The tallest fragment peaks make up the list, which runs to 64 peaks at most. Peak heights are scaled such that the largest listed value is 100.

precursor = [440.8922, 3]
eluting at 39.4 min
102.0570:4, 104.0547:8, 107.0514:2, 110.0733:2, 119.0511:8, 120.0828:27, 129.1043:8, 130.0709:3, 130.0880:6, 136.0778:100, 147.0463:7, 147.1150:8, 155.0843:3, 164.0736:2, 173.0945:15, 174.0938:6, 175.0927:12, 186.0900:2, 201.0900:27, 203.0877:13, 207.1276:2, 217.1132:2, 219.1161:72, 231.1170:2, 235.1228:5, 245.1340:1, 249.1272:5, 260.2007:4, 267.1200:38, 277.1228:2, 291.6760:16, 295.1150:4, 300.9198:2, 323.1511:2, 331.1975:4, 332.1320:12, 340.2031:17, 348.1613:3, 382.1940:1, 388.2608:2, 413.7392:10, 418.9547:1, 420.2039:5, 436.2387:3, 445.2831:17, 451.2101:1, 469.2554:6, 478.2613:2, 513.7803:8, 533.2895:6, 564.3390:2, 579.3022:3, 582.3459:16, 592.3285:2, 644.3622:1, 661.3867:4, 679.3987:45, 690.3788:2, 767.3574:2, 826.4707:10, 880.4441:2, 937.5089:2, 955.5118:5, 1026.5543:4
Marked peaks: imm(E) 102.06 | imm(M) 104.05 | imm(H) 110.07 | imm(F) 120.08 | y1-H2O 129.10 | y1-NH3 130.09 | imm(Y) 136.08 | y1 147.12 | internal AE-CO 173.09 | internal MA-CO 175.09 | internal GQ 186.09 | internal AE 201.09 | internal MA 203.09 | internal PH-CO 207.13 | internal PH 235.12 | internal FP 245.13 | internal EF-CO 249.13 | y2 260.20 | a2 267.12 | internal EF 277.12 | y5++ 291.68 | b2 295.12 | internal HGQ 323.15 | internal MAE 332.13 | y6++ 340.20 | internal AEF 348.16 | internal FPH 382.19 | y3 388.26 | y7++ 413.74 | internal PHGQ 420.20 | internal HGQL 436.24 | y4 445.28 | y8-H2O++ 469.26 | y8++ 478.26 | y9++ 513.78 | internal PHGQL 533.29 | y10++ 579.30 | y5 582.35 | y6 679.40 | y7 826.47 | y8-H2O 937.51 | y8 955.51 | y9 1026.55
Best hit: YMAEFPHGQLK (0.99)
Modified residues: none; Molecular formula: C61H89N15O16S; Monoisotopic mass: 1319.6332 Da; Cleavages seen: 10 of 10; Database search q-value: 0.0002; Measured neutral mass: 1319.655 Da

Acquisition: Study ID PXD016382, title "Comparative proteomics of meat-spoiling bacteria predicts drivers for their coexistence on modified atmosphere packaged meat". Recorded for this sample: material: bacterial cells; medium: meat simulation medium; time: exponential growth phase. Digestion of the proteins employed trypsin. How were the spectra acquired? On Q Exactive HF-X, using HCD.